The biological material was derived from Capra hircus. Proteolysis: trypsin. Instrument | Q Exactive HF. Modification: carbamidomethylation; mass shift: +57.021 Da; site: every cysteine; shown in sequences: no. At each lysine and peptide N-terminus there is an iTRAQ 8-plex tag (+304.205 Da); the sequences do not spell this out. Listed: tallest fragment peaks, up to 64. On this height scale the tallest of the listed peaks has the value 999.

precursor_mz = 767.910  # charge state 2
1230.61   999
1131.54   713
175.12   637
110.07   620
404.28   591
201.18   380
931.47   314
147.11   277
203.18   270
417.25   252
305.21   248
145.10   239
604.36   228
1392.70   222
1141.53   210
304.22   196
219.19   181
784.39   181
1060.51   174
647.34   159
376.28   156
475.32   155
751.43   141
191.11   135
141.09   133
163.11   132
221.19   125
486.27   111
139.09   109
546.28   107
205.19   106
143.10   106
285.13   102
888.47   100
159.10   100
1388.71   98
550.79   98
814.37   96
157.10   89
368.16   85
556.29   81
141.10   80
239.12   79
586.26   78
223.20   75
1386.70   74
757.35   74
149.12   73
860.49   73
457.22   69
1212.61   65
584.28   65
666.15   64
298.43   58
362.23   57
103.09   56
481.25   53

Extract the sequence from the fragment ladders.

From precursor m/z 767.910 and charge 2+, the neutral mass comes to 1533.805 Da.

Starting from water plus a proton (19.018), the y series reads from the C-terminus:
y1 175.12: +156.10 = R
y3 417.25: +242.13 = a mass that would fit E + L/I
y4 546.28: +129.03 = E
y5 647.34: +101.06 = T
y6 784.39: +137.05 = H
y7 931.47: +147.08 = F
y8 1060.51: +129.04 = E
y9 1131.54: +71.03 = A
Delta (MH+ - last y): 403.27 = V with the terminal +304.21

b series | from N-terminus | start H+ (1.007):
b1 404.28: +403.27 = V with the terminal +304.21
b2 475.32: +71.04 = A
b3 604.36: +129.04 = E
b4 751.43: +147.07 = F
b5 888.47: +137.04 = H

The steps fix VAEFHTE{242.13}R, where a mass stands for residues that they leave open.

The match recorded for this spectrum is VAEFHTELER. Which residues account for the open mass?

242.13 = LE (calculated 242.127)
Calculated mass 1533.809 Da; observed 1533.805 Da.

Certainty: very high, 99%
Explained peaks:
y9: 1131.54
y1: 175.12
imm. H: 110.07
b1: 404.28
y7: 931.47
y3: 417.25
tag ion: 305.21
b3: 604.36
y6: 784.39
y8: 1060.51
y5: 647.34
a1: 376.28
b2: 475.32
b4: 751.43
b6-H2O++: 486.27
y4: 546.28
int. FH: 285.13
b5: 888.47
b7-H2O++: 550.79
int. HT: 239.12
a5: 860.49
y7-H2O++: 457.22